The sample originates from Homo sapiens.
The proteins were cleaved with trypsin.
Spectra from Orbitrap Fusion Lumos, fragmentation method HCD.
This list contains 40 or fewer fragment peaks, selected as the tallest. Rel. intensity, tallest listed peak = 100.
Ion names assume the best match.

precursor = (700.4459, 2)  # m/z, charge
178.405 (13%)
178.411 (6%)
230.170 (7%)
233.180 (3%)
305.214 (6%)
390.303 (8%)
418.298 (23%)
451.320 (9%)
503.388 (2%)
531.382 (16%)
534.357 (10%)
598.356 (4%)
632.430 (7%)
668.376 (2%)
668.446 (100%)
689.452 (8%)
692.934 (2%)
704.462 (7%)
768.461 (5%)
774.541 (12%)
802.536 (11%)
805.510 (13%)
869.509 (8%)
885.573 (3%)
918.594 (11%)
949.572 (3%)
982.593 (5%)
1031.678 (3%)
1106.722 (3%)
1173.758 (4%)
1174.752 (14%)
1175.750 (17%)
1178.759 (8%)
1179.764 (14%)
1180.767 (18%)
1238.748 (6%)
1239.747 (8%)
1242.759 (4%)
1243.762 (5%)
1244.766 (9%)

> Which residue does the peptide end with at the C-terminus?
The residue is lysine (K).

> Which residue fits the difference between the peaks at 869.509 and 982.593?
They sit 113.084 apart, and that matches leucine or isoleucine (L/I) (residue mass 113.084).

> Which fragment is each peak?
451.320 (y1 +K[TMTpro]), 598.356 (y2 +M[Oxidation]), 768.461 (y4 +GI), 869.509 (y5 +T), 982.593 (y6 +I), 418.298 (b1 +[TMTpro]-L), 531.382 (b2 +I), 632.430 (b3 +T), 689.452 (b4 +G), 802.536 (b5 +I), 949.572 (b6 +M[Oxidation]), 534.357 (y2-64), 704.462 (y4-64), 805.510 (y5-64), 918.594 (y6-64), 885.573 (b6-64), 390.303 (a1), 503.388 (a2), 774.541 (a5), 668.446 (prec-64^2), 305.214 (intact tag)

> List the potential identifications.
[TMTpro]-LITGIM[Oxidation]K[TMTpro], 0.99

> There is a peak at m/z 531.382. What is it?
At m/z 531.382: b2, corresponding to the first 2 residues (LI), charge 1+.

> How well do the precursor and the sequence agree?
A theoretical m/z of 700.4456 puts the error at +0.5 ppm.

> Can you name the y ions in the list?
y1, y2, y4, y5 and y6.